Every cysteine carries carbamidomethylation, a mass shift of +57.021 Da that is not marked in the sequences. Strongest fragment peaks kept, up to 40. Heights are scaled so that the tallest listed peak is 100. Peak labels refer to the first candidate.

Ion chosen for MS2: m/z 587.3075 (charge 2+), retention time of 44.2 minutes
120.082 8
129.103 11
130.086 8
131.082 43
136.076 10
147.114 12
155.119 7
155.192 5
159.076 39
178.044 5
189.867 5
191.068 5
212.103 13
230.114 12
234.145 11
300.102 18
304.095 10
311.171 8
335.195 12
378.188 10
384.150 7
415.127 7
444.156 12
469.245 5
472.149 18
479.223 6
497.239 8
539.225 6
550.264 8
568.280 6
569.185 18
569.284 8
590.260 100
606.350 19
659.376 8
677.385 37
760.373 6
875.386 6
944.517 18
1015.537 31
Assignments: 147.114 [y1] | 234.145 [y2] | 335.195 [y3] | 606.350 [y6] | 677.385 [y7] | 944.517 [y10] | 1015.537 [y11] | 159.076 [b2] | 230.114 [b3] | 384.150 [b5] | 497.239 [b6] | 568.280 [b7] | 129.103 [y1-H2O] | 130.086 [y1-NH3] | 659.376 [y7-H2O] | 212.103 [b3-H2O] | 479.223 [b6-H2O] | 550.264 [b7-H2O] | 131.082 [a2] | 469.245 [a6]
Putative peptide: SAAD(-18.01)GLASAITSK
P(correct): 85%
Could also be: none
PTMs: dehydration on D4
Intensity explained: 53%
Backbone bonds with an ion: 8 of 12
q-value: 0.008
Species: Aspergillus oryzae
Measured neutral mass: 1172.600 Da
Residues whose order the peaks leave open: S1-A2, D4-G5, S8-I10

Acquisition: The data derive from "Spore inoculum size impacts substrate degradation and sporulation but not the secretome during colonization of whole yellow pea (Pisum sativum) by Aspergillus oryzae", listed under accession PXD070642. Species in the dataset: Lathyrus oleraceus and Aspergillus oryzae RIB40. Aqueous extracts of colonized peas; SDC lysis, TCEP/CAA reduction-alkylation, Lys-C/trypsin digestion, C18 cleanup; nanoLC C18 85 min gradient, Orbitrap Exploris 480 DDA HCD, technical triplicates. Experimental condition: material: aqueous extract of colonized pea; time: 7 days; medium: whole yellow pea (solid-state fermentation). The peptides come from proteins digested with trypsin. Acquisition instrument: Orbitrap Exploris 480.